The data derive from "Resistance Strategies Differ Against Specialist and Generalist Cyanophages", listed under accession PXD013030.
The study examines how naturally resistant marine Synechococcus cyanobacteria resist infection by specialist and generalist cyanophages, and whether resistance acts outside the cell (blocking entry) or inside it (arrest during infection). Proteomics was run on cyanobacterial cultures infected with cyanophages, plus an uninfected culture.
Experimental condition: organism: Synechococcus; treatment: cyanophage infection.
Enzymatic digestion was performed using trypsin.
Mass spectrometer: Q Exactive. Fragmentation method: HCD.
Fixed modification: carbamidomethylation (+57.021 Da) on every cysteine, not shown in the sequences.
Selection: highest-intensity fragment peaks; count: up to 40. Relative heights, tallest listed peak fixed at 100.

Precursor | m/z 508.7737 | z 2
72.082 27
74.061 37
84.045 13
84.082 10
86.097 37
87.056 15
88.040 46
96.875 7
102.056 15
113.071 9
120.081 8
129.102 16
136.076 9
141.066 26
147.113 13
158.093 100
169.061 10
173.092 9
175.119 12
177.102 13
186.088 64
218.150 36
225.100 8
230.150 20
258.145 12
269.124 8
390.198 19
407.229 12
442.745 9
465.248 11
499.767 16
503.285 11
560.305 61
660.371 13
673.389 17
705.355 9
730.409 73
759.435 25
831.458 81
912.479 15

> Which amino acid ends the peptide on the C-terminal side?
Lysine (K)

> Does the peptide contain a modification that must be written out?
None.

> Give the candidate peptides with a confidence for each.
#1 NATGLGLGDAK | near certain, 99%

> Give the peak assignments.
158.09 [a_2]; 831.46 [y_9]; 730.41 [y_8]; 186.09 [b_2]; 560.31 [y_6]; 88.04 [imm. D]; 74.06 [imm. T]; 86.10 [imm. L/I]; 218.15 [y_2]; 390.20 [y_4]; 673.39 [y_7]; 129.10 [y_1-H2O]; 499.77 [prec-H2O++]; 87.06 [a_1]; 147.11 [y_1]; 407.23 [y_9-H2O++]; 503.29 [y_5]; 84.08 [imm. K-NH3]; 169.06 [b_2-NH3]; 173.09 [int AT]; 442.75 [y_10-H2O++]; 269.12 [b_3-H2O]

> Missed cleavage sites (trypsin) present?
Zero.

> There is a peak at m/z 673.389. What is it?
The peak at m/z 673.389 is the ion y_7, which here means the last 7 residues (LGLGDAK), charge 1+.

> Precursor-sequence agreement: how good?
By calculation the m/z is 508.7722, which means an error of +3.0 ppm.

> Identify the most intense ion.
The ion at m/z 158.093 is a_2, corresponding to the first 2 residues (NA), charge 1+, minus CO.